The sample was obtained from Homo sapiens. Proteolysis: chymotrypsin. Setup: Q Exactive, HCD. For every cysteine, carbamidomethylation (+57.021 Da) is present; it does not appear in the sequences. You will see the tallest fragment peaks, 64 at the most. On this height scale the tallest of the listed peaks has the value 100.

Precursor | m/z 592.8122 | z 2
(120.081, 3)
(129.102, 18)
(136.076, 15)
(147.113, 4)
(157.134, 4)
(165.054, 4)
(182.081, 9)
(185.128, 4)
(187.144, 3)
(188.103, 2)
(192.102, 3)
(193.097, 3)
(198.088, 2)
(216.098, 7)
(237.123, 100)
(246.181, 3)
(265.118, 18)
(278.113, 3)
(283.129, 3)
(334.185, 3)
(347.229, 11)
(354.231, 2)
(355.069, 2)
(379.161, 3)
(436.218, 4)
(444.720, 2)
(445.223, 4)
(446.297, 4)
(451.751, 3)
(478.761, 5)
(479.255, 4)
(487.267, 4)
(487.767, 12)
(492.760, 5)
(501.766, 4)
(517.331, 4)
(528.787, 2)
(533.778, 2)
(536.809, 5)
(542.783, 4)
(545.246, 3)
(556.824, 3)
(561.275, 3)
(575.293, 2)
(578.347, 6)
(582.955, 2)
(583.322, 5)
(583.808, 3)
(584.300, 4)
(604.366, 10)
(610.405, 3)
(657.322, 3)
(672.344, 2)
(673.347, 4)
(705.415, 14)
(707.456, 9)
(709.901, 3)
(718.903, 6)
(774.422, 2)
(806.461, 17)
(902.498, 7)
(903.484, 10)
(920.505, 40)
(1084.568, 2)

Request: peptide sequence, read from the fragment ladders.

Given a precursor m/z of 592.8122 and a charge of 2+, the neutral mass equals 1183.610 Da.

Stepping through the y ions from the C-terminus, beginning from water plus a proton (19.018):
y1 147.113: +128.095 = K
y2 246.181: +99.068 = V
y3 347.229: +101.048 = T
y4 446.297: +99.068 = V
y5 517.331: +71.034 = A
y6 604.366: +87.035 = S
y7 705.415: +101.049 = T
y8 806.461: +101.046 = T
y9 920.505: +114.044 = N
Mass difference, last y ion to MH+: 264.11 = maybe T + Y; order not shown

Starting from a proton (1.007), the b series reads from the N-terminus:
b2 265.118: +264.111 = maybe T + Y; order not shown
b3 379.161: +114.043 = N

Partial sequence: [264.111]NTTSAVTVK.

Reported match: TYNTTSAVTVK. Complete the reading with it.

TY accounts for the 264.111 gap (calc. 264.111).
Whole peptide: calculated 1183.608 Da, measured 1183.610.

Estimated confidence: confident
Marked peaks: y1-H2O at 129.102; immonium Y at 136.076; y1 at 147.113; internal NT-CO at 188.103; internal NT-H2O at 198.088; internal NT at 216.098; a2 at 237.123; y2 at 246.181; b2 at 265.118; internal YN at 278.113; y3 at 347.229; b3 at 379.161; y4 at 446.297; y9-H2O++ at 451.751; y5 at 517.331; y10-NH3++ at 533.778; precursor-H2O++ at 583.808; precursor-NH3++ at 584.300; y6 at 604.366; y7 at 705.415; y8 at 806.461; y9-H2O at 902.498; y9-NH3 at 903.484; y9 at 920.505